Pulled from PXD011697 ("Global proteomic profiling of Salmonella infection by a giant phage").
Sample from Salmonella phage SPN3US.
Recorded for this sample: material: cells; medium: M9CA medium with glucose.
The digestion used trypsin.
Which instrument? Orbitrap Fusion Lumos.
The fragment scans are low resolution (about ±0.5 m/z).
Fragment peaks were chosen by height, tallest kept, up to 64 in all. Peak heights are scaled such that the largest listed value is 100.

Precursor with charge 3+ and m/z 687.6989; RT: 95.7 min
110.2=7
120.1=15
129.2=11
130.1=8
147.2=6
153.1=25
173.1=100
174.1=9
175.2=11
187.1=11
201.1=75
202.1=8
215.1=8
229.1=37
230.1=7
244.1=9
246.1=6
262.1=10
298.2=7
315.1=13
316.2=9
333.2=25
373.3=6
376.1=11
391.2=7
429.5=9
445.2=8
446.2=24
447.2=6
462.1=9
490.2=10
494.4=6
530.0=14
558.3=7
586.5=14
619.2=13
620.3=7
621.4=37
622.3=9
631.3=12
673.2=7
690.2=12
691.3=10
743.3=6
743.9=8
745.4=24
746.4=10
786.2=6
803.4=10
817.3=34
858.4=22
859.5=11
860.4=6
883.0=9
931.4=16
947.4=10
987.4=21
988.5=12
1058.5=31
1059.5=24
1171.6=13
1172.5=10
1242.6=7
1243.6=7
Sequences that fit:
- TVPMFNEALAELNK[Carbamidomethyl]ISAR [90%]
Elemental formula: C90H149N25O28S
Calculated monoisotopic mass: 2060.0725 Da
Mass error: +1.2 ppm
Bond coverage: 16 of 17
Residues the ladder does not order: T1-V2
Peak labels: 175.2 y1; 246.1 y2; 333.2 y3; 446.2 y4; 631.3 y5; 745.4 y6; 373.3 y6^2; 858.4 y7; 987.4 y8; 494.4 y8^2; 1058.5 y9; 530.0 y9^2; 1171.6 y10; 586.5 y10^2; 391.2 y10^3; 1242.6 y11; 743.9 y13^2; 817.3 y14^2; 931.4 y16^2; 201.1 b2; 298.2 b3; 690.2 b6; 229.1 y2-NH3; 315.1 y3-H2O; 558.3 b5-H2O; 673.2 b6-NH3; 173.1 a2; 621.4 y16^3 or y11^2; 120.1 imm(F); 447.2 y4+i; 746.4 y6+i; 859.5 y7+i; 988.5 y8+i; 1059.5 y9+i; 1172.5 y10+i